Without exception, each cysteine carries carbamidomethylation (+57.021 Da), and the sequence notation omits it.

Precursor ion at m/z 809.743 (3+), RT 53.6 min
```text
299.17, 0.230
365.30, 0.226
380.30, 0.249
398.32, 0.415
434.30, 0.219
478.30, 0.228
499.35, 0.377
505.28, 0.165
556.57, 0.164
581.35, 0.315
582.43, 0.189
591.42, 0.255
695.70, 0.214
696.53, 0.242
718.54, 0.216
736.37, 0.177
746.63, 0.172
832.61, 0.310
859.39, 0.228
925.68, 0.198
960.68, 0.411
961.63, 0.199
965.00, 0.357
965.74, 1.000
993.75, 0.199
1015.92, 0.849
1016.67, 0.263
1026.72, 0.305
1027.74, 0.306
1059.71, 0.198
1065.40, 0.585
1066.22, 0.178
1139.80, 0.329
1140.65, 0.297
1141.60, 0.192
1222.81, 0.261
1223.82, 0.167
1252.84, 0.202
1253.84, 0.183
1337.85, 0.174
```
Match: IGKVTPDELHDYVQNHFTSAR, probability 0.99
Mods: none; Matched intensity: 52%; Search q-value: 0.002
Peak assignments: 299.17 b(3), 380.30 b(4)-H2O, 398.32 b(4), 434.30 y(4), 499.35 b(5), 581.35 y(5), 718.54 y(6), 832.61 y(7), 859.39 y(14)++, 925.68 a(9), 960.68 y(8), 961.63 y(8) M+1, 965.00 y(16)++, 1015.92 y(17)++, 1059.71 y(9), 1065.40 y(18)++, 1222.81 y(10), 1223.82 y(10) M+1, 1337.85 y(11)

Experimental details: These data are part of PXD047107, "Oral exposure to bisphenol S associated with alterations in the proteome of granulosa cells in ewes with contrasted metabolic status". The sample was taken from Ovis aries. The sample: strain: Ile-de-France; material: granulosa cells from preovulatory follicles; fraction: gel band 3. The proteins had been digested by trypsin. Instrument: LTQ Orbitrap Velos. Expect fragment mass errors of up to 0.5 m/z.